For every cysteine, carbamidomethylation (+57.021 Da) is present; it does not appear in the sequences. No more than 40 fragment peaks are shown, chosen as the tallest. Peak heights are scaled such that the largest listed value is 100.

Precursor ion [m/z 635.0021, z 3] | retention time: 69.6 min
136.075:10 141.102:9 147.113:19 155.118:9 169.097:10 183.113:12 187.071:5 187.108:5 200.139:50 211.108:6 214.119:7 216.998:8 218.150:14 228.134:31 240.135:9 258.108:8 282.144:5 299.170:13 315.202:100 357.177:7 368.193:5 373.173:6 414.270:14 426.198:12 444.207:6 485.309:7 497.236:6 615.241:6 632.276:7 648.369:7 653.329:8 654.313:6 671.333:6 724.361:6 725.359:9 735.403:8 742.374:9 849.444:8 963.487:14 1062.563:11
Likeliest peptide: NLASVDAAVVNNSYAVPAK [high, 99%]
Modified residues: none
Elemental formula: C83H135N23O28
Theoretical neutral mass: 1901.9847 Da
Precursor mass error: -0.1 ppm
Matched intensity: 83%
Cleavages seen: 14 of 18
Measured neutral mass: 1901.984 Da
Stretches of unproven order: N1-L2, S4-A7
Fragment matches:
315.202	y3
200.139	a2
228.134	b2
147.113	y1
963.487	y9
414.270	y4
218.150	y2
299.170	b3
1062.563	y10
136.075	imm. Y
169.097	internal PA
141.102	internal PA-CO
742.374	b8
258.108	internal DAA
849.444	y8
735.403	y7
653.329	b7-H2O
485.309	y5
648.369	y6
357.177	internal VDAA
214.119	internal VN
373.173	internal ASVD
724.361	b8-H2O
671.333	b7
654.313	b7-NH3
211.108	b2-NH3
368.193	b4-H2O
187.071	internal DA
187.108	internal SV
282.144	b3-NH3

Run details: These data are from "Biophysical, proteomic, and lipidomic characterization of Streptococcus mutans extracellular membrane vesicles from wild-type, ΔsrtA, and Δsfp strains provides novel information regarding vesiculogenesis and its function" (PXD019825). The sample material stems from Streptococcus mutans serotype C. Experimental condition: material: cytoplasmic membrane; medium: Terleckyj defined medium; genotype: sfp deletion. Digestion of the proteins employed trypsin. Acquisition instrument: Q Exactive HF.